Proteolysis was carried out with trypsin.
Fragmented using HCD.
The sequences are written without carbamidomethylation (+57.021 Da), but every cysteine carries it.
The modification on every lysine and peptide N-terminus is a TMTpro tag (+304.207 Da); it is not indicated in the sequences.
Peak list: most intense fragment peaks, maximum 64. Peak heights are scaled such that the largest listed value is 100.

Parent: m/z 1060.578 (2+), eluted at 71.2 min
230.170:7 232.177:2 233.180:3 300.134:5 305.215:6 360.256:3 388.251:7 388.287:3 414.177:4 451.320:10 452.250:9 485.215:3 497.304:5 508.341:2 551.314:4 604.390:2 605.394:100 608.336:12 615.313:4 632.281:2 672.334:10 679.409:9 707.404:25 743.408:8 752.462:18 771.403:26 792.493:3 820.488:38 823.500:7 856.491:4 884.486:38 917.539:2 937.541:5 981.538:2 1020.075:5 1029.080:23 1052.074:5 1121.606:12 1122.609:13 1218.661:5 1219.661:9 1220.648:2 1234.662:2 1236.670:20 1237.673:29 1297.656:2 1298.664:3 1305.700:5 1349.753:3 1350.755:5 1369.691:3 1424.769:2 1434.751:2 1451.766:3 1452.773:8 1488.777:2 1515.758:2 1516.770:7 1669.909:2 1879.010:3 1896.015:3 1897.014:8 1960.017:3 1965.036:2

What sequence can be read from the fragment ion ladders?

The precursor has m/z 1060.578 and charge 2+, which gives a neutral mass of 2119.141 Da.

Series: y; read from: C-terminus; start: water plus a proton (19.018):
y1 451.320: +432.302 = K(+304.21)
y2 508.341: +57.021 = G
y3 605.394: +97.053 = P
y4 752.462: +147.068 = F
y5 823.500: +71.038 = A
y6 937.541: +114.041 = N
y(n) 1236.670: +299.129 = a gap, left open
y(n) 1349.753: +113.083 = L/I
From: last y ion; to: whole peptide (MH+); difference: 770.40 = a gap, left open

The b series goes from the N-terminus, and its starting value is a proton (1.007):
b1 452.250: +451.243 = M(+15.99) with the terminal +304.21
b2 615.313: +163.063 = Y
b3 672.334: +57.021 = G
b4 771.403: +99.069 = V
b5 884.486: +113.083 = L/I
b6 981.538: +97.052 = P
b8 1297.656: +316.118 = a gap that could be C(+57.02) + R
b10 1515.758: +218.102 = a gap that could be A + F
Last b -> MH+ - H2O (whole peptide): 586.38 = a gap, left open

b 981.538 plus y 937.541 differs from the neutral mass plus two protons by 202.08 = a gap that could be A + M, or D + S, or T + T

Putting the steps together: M(+15.99)YGVLP[gap 202.08]NAFPGK. This is not a full sequence. Read L as L or I.

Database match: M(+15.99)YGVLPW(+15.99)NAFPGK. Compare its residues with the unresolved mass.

202.08 Da is W(+15.99), whose residues add up to 202.074.
Total: 2119.142 Da calculated, 2119.141 Da from the precursor.

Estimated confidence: 85%
Next best: M(+15.99)YGVLP(+15.99)WNAFPGK (confidence 5%)
Fragment ions for the leading candidate: 300.134 [internal-PW(+15.99)], 305.215 [intact tag], 414.177 [internal-PW(+15.99)N], 451.320 [y(1)], 452.250 [b(1)], 485.215 [internal-PW(+15.99)NA], 508.341 [y(2)], 551.314 [b(2)-CH4SO], 605.394 [y(3)], 608.336 [b(3)-CH4SO], 615.313 [b(2)], 632.281 [internal-PW(+15.99)NAF], 672.334 [b(3)], 707.404 [b(4)-CH4SO], 743.408 [a(4)], 752.462 [y(4)], 771.403 [b(4)], 820.488 [b(5)-CH4SO], 823.500 [y(5)], 856.491 [a(5)], 884.486 [b(5)], 917.539 [b(6)-CH4SO], 937.541 [y(6)], 981.538 [b(6)], 1052.074 [precursor-NH3^2+], 1236.670 [y(8)], 1237.673 [y(8) isotope], 1297.656 [b(8)], 1298.664 [b(8) isotope], 1349.753 [y(9)], 1451.766 [b(10)-CH4SO], 1515.758 [b(10)]